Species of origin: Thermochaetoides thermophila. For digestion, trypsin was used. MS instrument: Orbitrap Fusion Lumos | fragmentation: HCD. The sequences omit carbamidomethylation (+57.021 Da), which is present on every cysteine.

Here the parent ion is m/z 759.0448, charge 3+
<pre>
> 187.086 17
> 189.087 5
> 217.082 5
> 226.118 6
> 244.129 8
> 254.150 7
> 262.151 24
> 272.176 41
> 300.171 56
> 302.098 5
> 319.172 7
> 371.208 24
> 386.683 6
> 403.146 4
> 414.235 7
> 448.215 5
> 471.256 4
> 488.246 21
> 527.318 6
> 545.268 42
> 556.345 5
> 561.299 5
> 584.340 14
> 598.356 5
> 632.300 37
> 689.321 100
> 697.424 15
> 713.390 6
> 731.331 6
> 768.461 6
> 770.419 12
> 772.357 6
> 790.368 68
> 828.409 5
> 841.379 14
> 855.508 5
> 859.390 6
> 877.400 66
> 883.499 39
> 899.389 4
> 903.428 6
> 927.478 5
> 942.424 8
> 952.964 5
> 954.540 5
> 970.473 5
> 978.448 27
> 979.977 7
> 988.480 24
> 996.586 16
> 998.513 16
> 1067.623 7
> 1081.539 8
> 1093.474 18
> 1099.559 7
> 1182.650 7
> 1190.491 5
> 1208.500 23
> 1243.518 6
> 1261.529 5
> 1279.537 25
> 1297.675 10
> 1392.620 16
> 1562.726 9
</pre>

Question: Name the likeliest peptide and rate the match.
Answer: LWAVDKGIIADDTSTGSGPESR
Assignment confidence: 0.99
Lower-ranked matches: none

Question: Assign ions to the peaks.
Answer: 262.15 = y2, 488.25 = y4, 545.27 = y5, 632.30 = y6, 689.32 = y7, 790.37 = y8, 877.40 = y9, 978.45 = y10, 1093.47 = y11, 1208.50 = y12, 1279.54 = y13, 1392.62 = y14, 1562.73 = y16, 903.43 = y18 2+, 952.96 = y19 2+, 988.48 = y20 2+, 300.17 = b2, 371.21 = b3, 770.42 = b7, 883.50 = b8, 996.59 = b9, 1067.62 = b10, 1182.65 = b11, 1297.68 = b12, 772.36 = y8-H2O, 386.68 = y8-H2O 2+, 859.39 = y9-H2O, 1190.49 = y12-H2O, 1261.53 = y13-H2O, 979.98 = y20-NH3 2+, 272.18 = a2, 855.51 = a8, 189.09 = internal-TS, 217.08 = internal-DT, 244.13 = internal-DK, 302.10 = internal-ADD, 403.15 = internal-ADDT, 414.24 = internal-AVDK

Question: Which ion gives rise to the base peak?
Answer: m/z 689.321 is assigned as y7, that is, the last 7 residues (GSGPESR), charge 1+.

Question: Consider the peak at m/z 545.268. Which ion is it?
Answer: Assignment for m/z 545.268: y5, i.e. the last 5 residues (GPESR), charge 1+.

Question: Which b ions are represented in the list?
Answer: b2, b3, b7, b8, b9, b10, b11 and b12.